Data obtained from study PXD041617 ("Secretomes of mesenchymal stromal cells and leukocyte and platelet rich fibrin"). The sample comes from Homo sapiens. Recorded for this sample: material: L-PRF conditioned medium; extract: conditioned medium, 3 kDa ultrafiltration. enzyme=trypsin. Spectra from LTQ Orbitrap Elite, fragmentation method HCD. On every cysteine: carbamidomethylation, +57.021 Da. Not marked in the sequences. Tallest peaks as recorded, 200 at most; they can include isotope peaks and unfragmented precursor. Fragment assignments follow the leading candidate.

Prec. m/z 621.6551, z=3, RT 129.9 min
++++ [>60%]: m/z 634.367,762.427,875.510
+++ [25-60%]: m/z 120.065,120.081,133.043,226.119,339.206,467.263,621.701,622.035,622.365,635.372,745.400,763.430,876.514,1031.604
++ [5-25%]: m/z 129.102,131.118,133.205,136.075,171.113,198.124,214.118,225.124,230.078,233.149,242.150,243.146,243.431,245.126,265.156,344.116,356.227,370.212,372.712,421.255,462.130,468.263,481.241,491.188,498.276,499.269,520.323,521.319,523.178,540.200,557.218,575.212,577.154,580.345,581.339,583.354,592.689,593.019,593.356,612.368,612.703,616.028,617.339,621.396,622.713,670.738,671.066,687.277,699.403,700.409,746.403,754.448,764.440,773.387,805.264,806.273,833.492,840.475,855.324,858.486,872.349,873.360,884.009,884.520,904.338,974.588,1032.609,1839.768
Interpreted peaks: 762.427: y6+, 875.510: y7+, 634.367: y5+, 763.430: y6+ iso1, 876.514: y7+ iso1, 120.081: immonium F, 745.400: y6-NH3+, 635.372: y5+ iso1, 1031.604: y9+, 520.323: y4+, 242.150: internal LQ, 872.349: b9-NH3+, 421.255: y3+, 540.200: b6-NH3+, 746.403: y6-NH3+ iso1, 1032.609: y9+ iso1, 230.078: internal ND, 214.118: b3+, 617.339: y5-NH3+, 858.486: y7-NH3+, 873.360: b9-NH3+ iso1, 974.588: y8+, 687.277: b7-NH3+, 491.188: internal NDNF, 265.156: y2+, 498.276: internal QNVR
Ranked matches: {"GGVNDNFQGVLQNVRFV": 0.99}
Calculated mass: 1861.9435 Da
Error: -0.0 ppm
Matched intensity: 48%
Cleavages seen: 9 of 16
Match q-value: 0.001
Protein match: Thrombospondin-1 (THBS1, P07996)
Location: 202-218
Measured neutral mass: 1861.943 Da
Peptide ends: one end was not made by the enzyme